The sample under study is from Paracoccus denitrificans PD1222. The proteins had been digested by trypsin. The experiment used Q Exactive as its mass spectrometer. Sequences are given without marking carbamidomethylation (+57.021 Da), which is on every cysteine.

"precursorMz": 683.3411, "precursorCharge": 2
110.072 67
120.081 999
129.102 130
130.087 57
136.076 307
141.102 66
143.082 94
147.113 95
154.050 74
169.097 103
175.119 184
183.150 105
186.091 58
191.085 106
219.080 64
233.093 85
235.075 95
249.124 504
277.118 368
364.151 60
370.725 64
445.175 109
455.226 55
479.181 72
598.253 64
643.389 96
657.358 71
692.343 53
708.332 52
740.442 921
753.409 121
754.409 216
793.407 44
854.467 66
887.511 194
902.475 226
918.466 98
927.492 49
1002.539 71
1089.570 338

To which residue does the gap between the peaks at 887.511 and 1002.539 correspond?
The interval measures 115.028 and matches aspartate (D), residue mass 115.027.

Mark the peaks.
{"F immonium": 120.081, "y1": 175.119, "a2": 249.124, "b2": 277.118, "b3": 364.151, "y7(2+)": 370.725, "b4": 479.181, "y6": 643.389, "y7": 740.442, "y8": 887.511, "y9": 1002.539, "y10": 1089.570}

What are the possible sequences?
FESDFPGAQVIR
ID confidence: 0.99

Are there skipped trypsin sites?
No.

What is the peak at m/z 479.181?
The identity of the m/z 479.181 peak is b4: the first 4 residues (FESD), charge 1+.